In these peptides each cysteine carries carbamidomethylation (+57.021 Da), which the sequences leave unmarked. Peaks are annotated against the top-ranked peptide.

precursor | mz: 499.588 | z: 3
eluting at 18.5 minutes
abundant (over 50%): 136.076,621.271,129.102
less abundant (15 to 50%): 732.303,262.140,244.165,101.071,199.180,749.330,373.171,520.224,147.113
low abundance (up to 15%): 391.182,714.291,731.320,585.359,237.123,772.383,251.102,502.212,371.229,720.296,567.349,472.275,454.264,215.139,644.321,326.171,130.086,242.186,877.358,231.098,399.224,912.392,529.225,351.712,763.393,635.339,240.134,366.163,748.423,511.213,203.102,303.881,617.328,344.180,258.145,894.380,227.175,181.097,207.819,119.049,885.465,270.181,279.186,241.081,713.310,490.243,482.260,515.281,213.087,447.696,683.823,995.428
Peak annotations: 147.113 y1; 262.140 y2; 391.182 y3; 520.224 y4; 621.271 y5; 749.330 y6; 912.392 y7; 242.186 b2; 371.229 b3; 585.359 b5; 748.423 b6; 129.102 y1-H2O; 130.086 y1-NH3; 373.171 y3-H2O; 502.212 y4-H2O; 731.320 y6-H2O; 732.303 y6-NH3; 366.163 y6-H2O(2+); 894.380 y7-H2O; 447.696 y7-H2O(2+); 995.428 y8-H2O; 683.823 y11-NH3(2+); 567.349 b5-H2O; 203.102 internal TE-CO; 213.087 internal TE-H2O; 215.139 internal LT; 231.098 internal TE; 240.134 internal KE-H2O; 258.145 internal KE; 326.171 internal ELT-H2O; 344.180 internal ELT; 472.275 internal KELT; 101.071 imm(Q); 136.076 imm(Y)
Top candidate: IKELTYQTEEDK, confident
Modifications: none | Chemical formula: C65H105N15O25 | Calculated mass: 1495.7406 Da | Explained intensity: 71% | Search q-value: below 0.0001 | Protein: Myosin-6 (MYH6, P13533) | Protein's organism: Homo sapiens | Measured neutral mass: 1495.742 Da | Residues whose order the peaks leave open: I1-K2, L4-T5
Looks chimeric with: ILQEGVDPK (2+, m/z 499.78): 227.175 b2; 244.165 y2; 515.281 y5; 644.321 y6; 772.383 y7; 885.465 y8

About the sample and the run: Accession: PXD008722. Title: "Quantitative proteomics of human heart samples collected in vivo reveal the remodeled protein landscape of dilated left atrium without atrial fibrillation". The sample was taken from Homo sapiens. Conditions of this sample: material: right atrium biopsy; clinical group: mitral valve regurgitation; fraction: 6. Peptides were produced with trypsin as the protease. Fragmentation was carried out by HCD, with Q Exactive as the instrument.